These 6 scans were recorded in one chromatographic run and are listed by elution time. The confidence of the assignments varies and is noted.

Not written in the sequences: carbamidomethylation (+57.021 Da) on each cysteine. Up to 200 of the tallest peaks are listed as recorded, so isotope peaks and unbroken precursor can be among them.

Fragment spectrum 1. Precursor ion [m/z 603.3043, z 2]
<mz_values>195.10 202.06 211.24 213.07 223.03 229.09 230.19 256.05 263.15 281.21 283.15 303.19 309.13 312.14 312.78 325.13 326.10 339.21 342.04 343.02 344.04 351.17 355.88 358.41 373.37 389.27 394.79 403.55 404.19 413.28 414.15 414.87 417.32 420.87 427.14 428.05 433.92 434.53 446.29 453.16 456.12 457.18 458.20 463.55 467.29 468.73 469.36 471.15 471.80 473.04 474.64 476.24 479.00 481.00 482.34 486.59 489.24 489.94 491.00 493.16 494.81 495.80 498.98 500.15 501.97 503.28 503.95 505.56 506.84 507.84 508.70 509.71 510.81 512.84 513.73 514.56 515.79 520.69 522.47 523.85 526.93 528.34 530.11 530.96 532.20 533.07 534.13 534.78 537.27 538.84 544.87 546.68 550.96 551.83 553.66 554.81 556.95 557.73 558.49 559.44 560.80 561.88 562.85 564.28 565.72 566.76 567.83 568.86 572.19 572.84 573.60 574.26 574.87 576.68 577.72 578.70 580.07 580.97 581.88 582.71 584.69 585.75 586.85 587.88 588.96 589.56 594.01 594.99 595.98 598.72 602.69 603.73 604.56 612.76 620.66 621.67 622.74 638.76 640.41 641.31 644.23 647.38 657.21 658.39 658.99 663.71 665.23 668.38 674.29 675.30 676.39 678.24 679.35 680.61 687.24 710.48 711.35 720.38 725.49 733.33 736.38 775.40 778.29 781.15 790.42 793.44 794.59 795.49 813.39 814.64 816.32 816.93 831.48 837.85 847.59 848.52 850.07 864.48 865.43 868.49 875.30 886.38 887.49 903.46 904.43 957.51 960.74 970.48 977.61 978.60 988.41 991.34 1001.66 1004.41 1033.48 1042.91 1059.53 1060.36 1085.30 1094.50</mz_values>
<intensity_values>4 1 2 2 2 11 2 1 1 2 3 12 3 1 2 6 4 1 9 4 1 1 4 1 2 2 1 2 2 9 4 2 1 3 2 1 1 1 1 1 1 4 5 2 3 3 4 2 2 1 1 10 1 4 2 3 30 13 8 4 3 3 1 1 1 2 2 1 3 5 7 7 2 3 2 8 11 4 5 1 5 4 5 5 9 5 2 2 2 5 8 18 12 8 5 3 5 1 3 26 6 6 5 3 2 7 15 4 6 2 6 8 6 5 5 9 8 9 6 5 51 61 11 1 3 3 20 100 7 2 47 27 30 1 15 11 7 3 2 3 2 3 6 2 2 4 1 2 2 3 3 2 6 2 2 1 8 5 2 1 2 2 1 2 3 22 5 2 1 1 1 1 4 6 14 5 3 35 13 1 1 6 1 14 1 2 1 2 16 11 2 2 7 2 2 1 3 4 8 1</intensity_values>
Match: NNIANFGGDRK, strong
Chemical formula: C50H80N18O17 | Cleavages seen: 7 of 10 | Protein match: Carboxylic ester hydrolase (ACA1_183640, L8H9L6)
Fragment matches: 864.48 is y8 | 489.24 is y9^2 | 793.44 is y7 | 977.61 is y9 | 903.46 is b9 | 865.43 is y8 M+1 | 303.19 is y2 | 978.60 is y9 M+1 | 229.09 is b2 | 413.28 is b4 | 532.20 is y5 | 886.38 is b9-NH3 | 325.13 is b3-NH3 | 679.35 is y6 | 794.59 is y7 M+1 | 1059.53 is b10 | 775.40 is y7-H2O | 887.49 is b9-NH3 M+1 | 904.43 is b9 M+1

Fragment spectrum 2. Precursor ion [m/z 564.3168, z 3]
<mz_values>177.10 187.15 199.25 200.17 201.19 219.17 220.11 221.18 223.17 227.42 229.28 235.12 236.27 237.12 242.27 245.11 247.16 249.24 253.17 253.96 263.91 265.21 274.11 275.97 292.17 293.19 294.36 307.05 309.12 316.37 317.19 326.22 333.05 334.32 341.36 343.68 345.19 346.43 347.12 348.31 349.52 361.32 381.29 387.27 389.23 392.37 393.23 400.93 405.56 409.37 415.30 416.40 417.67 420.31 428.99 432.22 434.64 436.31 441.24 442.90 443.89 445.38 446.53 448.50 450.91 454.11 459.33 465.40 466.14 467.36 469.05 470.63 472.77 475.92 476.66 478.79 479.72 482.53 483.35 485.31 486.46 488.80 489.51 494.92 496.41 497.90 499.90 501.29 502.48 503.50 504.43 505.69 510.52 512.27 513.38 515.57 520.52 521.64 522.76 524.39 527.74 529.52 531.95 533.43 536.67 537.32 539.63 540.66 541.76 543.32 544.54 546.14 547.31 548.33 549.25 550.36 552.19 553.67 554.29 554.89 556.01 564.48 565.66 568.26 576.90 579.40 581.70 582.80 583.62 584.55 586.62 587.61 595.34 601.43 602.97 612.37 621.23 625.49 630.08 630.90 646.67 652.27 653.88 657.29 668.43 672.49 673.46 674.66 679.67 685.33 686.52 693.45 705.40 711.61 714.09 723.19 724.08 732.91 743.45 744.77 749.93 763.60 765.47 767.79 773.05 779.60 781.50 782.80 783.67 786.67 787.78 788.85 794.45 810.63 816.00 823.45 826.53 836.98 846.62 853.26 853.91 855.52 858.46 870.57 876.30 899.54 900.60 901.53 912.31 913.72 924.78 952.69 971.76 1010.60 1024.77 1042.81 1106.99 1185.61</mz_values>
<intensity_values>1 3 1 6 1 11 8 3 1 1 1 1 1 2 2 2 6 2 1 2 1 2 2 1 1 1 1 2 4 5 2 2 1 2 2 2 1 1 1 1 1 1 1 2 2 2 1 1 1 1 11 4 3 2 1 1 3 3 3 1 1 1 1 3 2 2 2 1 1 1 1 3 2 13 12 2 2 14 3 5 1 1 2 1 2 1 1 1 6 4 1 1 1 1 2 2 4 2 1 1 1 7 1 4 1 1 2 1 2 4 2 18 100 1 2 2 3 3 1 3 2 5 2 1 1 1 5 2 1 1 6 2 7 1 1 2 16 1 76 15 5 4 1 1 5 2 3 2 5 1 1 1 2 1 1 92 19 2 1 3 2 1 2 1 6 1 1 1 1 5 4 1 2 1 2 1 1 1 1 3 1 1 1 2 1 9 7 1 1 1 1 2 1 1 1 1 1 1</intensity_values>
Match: FVSVPHGASHAVITIR, strong
Chemical formula: C77H123N23O20 | Cleavages seen: 5 of 15 | Protein match: tripeptidyl-peptidase II (ACA1_149240, L8HEC6)
Fragment matches: 723.19 is y14^2 | 630.08 is y12^2 | 546.14 is b11^2 | 621.23 is y12-H2O^2 or y12-NH3^2 | 482.53 is y14^3 | 476.66 is y14-H2O^3 or y14-NH3^3 | 415.30 is b4-H2O | 219.17 is a2 | 595.34 is b12^2 | 247.16 is b2 | 416.40 is b4-H2O M+1 | 672.49 is y6

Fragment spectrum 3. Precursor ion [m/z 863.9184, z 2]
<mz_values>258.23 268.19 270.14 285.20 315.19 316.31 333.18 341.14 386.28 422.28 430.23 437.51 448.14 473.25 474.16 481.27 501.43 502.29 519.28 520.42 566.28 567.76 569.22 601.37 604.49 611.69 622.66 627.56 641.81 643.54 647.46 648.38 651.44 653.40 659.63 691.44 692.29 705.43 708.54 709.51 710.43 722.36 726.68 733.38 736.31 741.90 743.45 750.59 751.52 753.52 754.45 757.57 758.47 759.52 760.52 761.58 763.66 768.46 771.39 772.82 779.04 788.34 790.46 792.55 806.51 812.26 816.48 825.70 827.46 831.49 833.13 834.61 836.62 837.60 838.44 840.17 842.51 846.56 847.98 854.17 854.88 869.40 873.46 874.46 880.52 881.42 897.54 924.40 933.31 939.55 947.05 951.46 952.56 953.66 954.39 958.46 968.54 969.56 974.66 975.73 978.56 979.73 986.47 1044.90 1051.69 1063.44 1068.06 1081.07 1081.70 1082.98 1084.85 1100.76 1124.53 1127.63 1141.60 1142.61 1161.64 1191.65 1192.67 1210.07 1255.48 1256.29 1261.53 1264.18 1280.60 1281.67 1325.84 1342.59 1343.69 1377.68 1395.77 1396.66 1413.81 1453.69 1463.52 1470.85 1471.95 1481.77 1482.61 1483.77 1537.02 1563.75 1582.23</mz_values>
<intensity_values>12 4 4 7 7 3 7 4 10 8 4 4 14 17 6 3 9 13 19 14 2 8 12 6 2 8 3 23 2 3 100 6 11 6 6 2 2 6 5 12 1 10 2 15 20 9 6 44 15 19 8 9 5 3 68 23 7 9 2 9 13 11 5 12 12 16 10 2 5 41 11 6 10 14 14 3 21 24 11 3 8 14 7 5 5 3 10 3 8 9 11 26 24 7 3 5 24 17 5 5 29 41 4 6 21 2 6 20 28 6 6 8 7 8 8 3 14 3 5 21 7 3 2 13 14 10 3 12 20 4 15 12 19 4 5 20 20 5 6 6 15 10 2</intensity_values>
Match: no reliable match

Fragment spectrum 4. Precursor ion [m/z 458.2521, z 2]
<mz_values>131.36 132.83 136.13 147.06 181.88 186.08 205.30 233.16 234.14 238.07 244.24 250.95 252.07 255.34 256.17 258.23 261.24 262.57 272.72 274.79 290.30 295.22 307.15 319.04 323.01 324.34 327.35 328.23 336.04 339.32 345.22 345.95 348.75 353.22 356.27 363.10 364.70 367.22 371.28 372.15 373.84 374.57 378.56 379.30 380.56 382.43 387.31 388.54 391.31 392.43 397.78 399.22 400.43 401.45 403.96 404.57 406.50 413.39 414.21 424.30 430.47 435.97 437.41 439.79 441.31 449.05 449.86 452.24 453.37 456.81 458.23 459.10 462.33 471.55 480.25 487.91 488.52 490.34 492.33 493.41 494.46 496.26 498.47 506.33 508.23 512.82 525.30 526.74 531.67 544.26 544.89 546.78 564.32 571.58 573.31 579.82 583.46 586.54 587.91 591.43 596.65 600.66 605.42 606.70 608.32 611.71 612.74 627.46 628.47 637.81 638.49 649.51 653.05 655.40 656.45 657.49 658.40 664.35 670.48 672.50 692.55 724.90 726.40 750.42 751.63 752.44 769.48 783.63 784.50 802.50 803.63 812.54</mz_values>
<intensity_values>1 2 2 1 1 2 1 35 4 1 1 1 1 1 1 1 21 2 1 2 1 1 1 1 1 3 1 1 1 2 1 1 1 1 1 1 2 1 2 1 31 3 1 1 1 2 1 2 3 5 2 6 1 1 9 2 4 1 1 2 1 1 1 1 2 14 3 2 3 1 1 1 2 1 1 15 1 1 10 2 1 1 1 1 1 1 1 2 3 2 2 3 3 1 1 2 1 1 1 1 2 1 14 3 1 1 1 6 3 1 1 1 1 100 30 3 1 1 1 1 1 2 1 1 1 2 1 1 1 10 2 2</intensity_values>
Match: LFYTFPK, strong
Chemical formula: C48H66N8O10 | Cleavages seen: 4 of 6 | Protein match: Leucine-binding protein domain-containing protein (ACA1_279470, L8H749)
Fragment matches: 655.40 is y5 | 233.16 is a2 | 656.45 is y5 M+1 | 261.24 is b2 | 449.05 is precursor-H2O^2 | 802.50 is y6 | 492.33 is y4 | 391.31 is y3 | 493.41 is y4 M+1 | 424.30 is b3 | 803.63 is y6 M+1

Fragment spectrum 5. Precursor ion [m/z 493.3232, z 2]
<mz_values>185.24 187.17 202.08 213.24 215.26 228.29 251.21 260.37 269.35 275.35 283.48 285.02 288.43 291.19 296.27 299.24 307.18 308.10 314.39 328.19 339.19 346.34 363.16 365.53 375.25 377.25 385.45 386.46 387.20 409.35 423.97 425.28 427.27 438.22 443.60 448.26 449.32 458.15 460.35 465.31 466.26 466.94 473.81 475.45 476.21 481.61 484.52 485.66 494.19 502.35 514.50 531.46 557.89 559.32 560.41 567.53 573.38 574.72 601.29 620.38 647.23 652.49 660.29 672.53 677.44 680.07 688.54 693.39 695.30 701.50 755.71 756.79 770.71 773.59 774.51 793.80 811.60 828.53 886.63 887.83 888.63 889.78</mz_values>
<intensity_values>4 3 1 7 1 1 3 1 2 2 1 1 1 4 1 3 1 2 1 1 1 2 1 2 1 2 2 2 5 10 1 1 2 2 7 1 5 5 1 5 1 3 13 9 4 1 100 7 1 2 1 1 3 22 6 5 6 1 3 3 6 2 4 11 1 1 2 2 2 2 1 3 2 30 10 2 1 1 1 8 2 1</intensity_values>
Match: VLTLGTILR, moderate
Fragment matches: 484.52 is precursor-H2O^2 | 773.59 is y7 | 559.32 is y5 | 672.53 is y6 | 409.35 is b4-H2O | 774.51 is y7 M+1 | 213.24 is b2 | 560.41 is y5 M+1 | 185.24 is a2 | 502.35 is y4 | 427.27 is b4

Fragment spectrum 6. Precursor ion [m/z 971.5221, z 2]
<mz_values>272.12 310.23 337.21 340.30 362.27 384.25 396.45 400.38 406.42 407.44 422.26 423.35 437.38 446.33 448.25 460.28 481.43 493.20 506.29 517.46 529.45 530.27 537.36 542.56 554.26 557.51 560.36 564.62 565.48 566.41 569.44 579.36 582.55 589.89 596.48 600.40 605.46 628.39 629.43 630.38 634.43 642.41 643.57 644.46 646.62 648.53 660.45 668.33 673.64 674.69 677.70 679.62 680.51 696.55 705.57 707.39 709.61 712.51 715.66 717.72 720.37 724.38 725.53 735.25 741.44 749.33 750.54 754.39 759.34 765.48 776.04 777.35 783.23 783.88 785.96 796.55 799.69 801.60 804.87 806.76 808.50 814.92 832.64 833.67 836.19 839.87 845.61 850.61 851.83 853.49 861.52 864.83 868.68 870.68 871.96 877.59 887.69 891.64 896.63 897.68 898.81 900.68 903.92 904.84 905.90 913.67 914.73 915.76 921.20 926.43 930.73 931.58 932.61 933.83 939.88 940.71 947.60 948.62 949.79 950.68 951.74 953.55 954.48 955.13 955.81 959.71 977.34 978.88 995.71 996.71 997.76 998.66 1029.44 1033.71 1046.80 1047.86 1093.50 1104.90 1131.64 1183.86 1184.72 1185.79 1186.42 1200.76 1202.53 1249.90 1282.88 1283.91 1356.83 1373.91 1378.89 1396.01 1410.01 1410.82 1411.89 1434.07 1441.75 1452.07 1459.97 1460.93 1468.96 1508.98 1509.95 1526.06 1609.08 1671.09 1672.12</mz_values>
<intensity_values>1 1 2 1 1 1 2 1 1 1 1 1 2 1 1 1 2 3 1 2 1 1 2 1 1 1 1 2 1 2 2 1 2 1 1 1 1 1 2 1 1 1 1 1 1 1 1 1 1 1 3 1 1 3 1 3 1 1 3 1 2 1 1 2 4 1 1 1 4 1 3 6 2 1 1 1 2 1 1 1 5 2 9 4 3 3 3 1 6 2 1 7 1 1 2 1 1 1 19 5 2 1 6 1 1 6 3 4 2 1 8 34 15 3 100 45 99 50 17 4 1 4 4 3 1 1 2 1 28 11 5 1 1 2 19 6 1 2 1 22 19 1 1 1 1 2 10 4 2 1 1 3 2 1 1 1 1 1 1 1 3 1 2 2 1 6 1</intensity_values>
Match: ITIM[Oxidation]GGAVHVPGNLFFPR, very strong
Chemical formula: C90H140N24O22S | Cleavages seen: 7 of 17 | Protein match: Inosineuridine preferring nucleoside hydrolase family protein (ACA1_101060, L8GG65)
Fragment matches: 947.60 is y8 | 948.62 is y8 M+1 | 995.71 is b10 | 1183.86 is y10 | 1184.72 is y10 M+1 | 896.63 is b9 | 1046.80 is y9 | 996.71 is b10 M+1 | 1282.88 is y11 | 832.64 is y7-H2O | 930.73 is y8-NH3 | 864.83 is y16^2 | 1047.86 is y9 M+1 | 1671.09 is b16 | 897.68 is b9 M+1 | 1283.91 is y11 M+1 | 741.44 is b8-H2O | 677.70 is y12^2 | 1672.12 is b16 M+1

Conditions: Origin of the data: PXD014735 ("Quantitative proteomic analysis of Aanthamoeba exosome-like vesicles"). Sample origin: Acanthamoeba castellanii. The study characterises extracellular vesicles released by the free-living amoeba Acanthamoeba castellanii and tests their effects on host cells. Vesicles purified from culture supernatant were profiled by label-free LC-MS/MS proteomics in a single run. Conditions of this sample: strain: ATCC 30010; material: extracellular vesicles from culture supernatant; medium: PYG medium (proteose peptone yeast extract glucose); extract: exosome-like vesicle protein, trypsin digest, desalted. The protease used was trypsin. Instrument: LTQ Orbitrap (fragmentation by CID). Fragments were measured at unit resolution, so match them within 0.5 m/z.